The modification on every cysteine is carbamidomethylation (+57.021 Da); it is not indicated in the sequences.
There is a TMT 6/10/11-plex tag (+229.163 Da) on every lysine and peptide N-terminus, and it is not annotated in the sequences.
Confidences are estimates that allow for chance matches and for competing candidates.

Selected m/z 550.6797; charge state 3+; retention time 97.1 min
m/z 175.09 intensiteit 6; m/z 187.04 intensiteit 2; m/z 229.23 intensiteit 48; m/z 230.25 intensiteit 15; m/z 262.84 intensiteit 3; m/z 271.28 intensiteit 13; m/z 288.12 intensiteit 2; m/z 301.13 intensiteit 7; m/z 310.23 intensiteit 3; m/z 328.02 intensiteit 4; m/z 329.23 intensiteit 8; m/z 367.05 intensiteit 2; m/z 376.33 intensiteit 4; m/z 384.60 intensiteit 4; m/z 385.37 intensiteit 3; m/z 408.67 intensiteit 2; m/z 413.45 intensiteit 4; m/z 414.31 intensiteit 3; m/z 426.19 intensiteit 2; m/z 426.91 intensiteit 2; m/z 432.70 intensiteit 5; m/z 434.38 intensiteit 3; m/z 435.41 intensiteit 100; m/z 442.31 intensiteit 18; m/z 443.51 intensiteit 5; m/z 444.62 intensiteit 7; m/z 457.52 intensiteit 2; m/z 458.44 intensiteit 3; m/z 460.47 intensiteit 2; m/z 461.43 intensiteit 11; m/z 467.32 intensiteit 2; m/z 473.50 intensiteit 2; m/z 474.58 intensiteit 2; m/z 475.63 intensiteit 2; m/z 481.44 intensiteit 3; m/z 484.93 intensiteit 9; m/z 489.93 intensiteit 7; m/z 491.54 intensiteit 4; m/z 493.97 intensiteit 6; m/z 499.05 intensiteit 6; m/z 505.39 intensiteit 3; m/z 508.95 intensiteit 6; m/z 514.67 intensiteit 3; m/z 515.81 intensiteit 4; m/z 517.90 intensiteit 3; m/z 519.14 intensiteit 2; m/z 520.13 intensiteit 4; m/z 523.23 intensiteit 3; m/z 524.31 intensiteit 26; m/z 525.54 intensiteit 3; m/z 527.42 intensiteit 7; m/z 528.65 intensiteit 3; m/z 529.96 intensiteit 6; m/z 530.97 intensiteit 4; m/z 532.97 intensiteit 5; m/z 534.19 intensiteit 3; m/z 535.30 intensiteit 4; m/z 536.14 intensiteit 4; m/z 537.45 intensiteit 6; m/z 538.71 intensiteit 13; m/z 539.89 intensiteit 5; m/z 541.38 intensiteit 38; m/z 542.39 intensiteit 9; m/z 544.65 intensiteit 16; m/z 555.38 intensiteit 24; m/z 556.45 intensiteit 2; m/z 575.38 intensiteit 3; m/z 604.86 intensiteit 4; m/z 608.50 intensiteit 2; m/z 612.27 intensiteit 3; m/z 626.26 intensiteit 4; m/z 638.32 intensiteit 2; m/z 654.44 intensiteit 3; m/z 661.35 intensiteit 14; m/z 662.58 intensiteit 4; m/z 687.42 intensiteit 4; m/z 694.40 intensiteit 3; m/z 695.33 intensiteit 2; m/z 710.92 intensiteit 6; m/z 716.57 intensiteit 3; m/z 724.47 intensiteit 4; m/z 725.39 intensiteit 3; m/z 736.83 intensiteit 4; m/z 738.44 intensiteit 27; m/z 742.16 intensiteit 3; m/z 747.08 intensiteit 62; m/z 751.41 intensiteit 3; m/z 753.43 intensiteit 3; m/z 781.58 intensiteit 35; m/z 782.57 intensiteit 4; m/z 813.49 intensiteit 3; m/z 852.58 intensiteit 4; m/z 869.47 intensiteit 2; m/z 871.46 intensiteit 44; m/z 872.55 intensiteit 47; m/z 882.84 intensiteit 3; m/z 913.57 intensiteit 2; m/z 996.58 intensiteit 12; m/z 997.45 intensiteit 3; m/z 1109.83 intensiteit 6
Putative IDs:
1. VLLPETGGIPIRR 99%
Chemical formula: C72[13C]4H133N20[15N]O19
Mass error: -1.1 ppm
Share of listed intensity explained: 44%
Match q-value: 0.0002
From protein: Chaperonin 10 (PAPYR_1229, A0ABQ8USF9)
Matched peaks: 175.09 is y1 | 541.38 is y4 | 271.28 is y4 2+ | 654.44 is y5 | 869.47 is y8 | 435.41 is y8 2+ | 604.86 is y11 2+ | 661.35 is y12 2+ | 329.23 is b1 | 442.31 is b2 | 781.58 is b5 | 996.58 is b8 | 738.44 is b12 2+ | 524.31 is y4-NH3 | 461.43 is b7-H2O 2+ | 527.42 is a3 | 555.38 is b3 or b9 2+ | 544.65 is parent-H2O 3+ | 443.51 is b2 isotope | 542.39 is y4 isotope | 782.57 is b5 isotope | 997.45 is b8 isotope

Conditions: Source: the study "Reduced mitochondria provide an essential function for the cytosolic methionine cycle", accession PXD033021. The sample analysed here came from Paratrimastix pyriformis. The sample: material: cells; tmt channels: differential centrifugation subcellular fractions (LOPIT). The protein sample was treated with trypsin for digestion. Mass spectrometer: Orbitrap Fusion. Fragmentation method: CID. Fragments were measured at unit resolution, so match them within 0.5 m/z.